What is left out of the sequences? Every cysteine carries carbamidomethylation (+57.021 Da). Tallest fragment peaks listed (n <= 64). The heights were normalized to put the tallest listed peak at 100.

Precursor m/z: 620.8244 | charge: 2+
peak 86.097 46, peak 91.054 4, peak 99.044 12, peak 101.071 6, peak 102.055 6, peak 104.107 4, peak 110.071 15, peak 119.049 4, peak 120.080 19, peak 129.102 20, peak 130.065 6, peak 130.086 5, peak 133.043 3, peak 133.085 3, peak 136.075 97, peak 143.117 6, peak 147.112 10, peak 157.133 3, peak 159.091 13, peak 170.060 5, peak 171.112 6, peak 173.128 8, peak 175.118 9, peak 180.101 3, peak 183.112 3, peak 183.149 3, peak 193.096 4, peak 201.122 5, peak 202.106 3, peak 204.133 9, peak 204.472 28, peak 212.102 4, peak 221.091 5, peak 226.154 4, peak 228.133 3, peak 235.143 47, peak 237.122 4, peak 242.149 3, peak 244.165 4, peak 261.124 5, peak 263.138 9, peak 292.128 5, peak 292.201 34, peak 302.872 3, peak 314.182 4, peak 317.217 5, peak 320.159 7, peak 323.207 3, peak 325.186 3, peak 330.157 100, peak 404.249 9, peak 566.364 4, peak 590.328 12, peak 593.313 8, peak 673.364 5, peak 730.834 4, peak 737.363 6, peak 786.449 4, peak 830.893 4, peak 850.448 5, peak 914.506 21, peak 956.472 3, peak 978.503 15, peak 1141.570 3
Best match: VYGALM[Oxidation]WSLGK (prob. 99%)
PTMs: oxidation on M6; Theoretical neutral mass: 1239.6322 Da; Error: +1.7 ppm; Share of listed intensity explained: 55%; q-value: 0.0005; Order not shown by the fragments: none
Assigned peaks:
peak 86.097 46 (imm L/I), peak 91.054 4 (unknown), peak 99.044 12 (unknown), peak 101.071 6 (unknown), peak 102.055 6 (unknown), peak 104.107 4 (unknown), peak 110.071 15 (unknown), peak 119.049 4 (unknown), peak 120.080 19 (unknown), peak 129.102 20 (y1-H2O), peak 130.065 6 (unknown), peak 130.086 5 (y1-NH3), peak 133.043 3 (unknown), peak 133.085 3 (unknown), peak 136.075 97 (imm Y), peak 143.117 6 (internal LG-CO), peak 147.112 10 (y1), peak 157.133 3 (unknown), peak 159.091 13 (imm W), peak 170.060 5 (unknown), peak 171.112 6 (internal LG), peak 173.128 8 (internal SL-CO), peak 175.118 9 (unknown), peak 180.101 3 (unknown), peak 183.112 3 (internal SL-H2O), peak 183.149 3 (unknown), peak 193.096 4 (internal YG-CO), peak 201.122 5 (internal SL), peak 202.106 3 (unknown), peak 204.133 9 (y2), peak 204.472 28 (unknown), peak 212.102 4 (unknown), peak 221.091 5 (internal YG), peak 226.154 4 (unknown), peak 228.133 3 (unknown), peak 235.143 47 (a2), peak 237.122 4 (unknown), peak 242.149 3 (internal GAL), peak 244.165 4 (unknown), peak 261.124 5 (internal LM[Oxidation]), peak 263.138 9 (b2), peak 292.128 5 (internal YGA), peak 292.201 34 (unknown), peak 302.872 3 (unknown), peak 314.182 4 (unknown), peak 317.217 5 (y3), peak 320.159 7 (b3), peak 323.207 3 (unknown), peak 325.186 3 (unknown), peak 330.157 100 (unknown), peak 404.249 9 (y4), peak 566.364 4 (unknown), peak 590.328 12 (y5), peak 593.313 8 (unknown), peak 673.364 5 (y6-CH4SO), peak 730.834 4 (unknown), peak 737.363 6 (y6), peak 786.449 4 (y7-CH4SO), peak 830.893 4 (unknown), peak 850.448 5 (y7), peak 914.506 21 (y9-CH4SO), peak 956.472 3 (unknown), peak 978.503 15 (y9), peak 1141.570 3 (y10)

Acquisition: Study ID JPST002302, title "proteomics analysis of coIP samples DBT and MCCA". organism=Mus musculus. Experimental condition: genotype: wild type; treatment: anti-MCCA antibody pull-down. Digestion was done with trypsin. These are HCD spectra acquired on Q Exactive.